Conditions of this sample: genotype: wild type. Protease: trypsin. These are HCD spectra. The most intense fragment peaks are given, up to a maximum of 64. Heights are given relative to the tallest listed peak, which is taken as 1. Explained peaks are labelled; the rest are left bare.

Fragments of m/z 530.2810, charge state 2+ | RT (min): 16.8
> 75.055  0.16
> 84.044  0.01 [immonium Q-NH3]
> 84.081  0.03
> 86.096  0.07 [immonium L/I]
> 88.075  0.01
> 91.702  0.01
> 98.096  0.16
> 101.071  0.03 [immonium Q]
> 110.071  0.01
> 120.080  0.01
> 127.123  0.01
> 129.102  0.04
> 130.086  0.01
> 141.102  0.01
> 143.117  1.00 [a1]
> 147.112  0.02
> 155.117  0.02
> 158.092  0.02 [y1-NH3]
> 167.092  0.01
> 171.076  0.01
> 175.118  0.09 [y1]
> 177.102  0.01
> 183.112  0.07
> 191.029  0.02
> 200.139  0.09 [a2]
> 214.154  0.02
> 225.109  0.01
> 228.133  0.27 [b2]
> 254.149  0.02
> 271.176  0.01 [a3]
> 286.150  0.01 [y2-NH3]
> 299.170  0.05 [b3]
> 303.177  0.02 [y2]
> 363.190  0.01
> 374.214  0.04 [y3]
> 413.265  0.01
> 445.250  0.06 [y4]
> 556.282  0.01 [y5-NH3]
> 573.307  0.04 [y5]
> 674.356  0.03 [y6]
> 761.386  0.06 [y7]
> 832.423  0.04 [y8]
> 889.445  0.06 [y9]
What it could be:
- [Carbamidomethyl]-IGASTQAAQR (85%)
Modified residues: carbamidomethylation on the N-terminus
Elemental formula: C42H74N16O16
Monoisotopic mass: 1058.5469 Da
Share of listed intensity explained: 74%
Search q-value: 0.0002
Observed mass: 1058.547 Da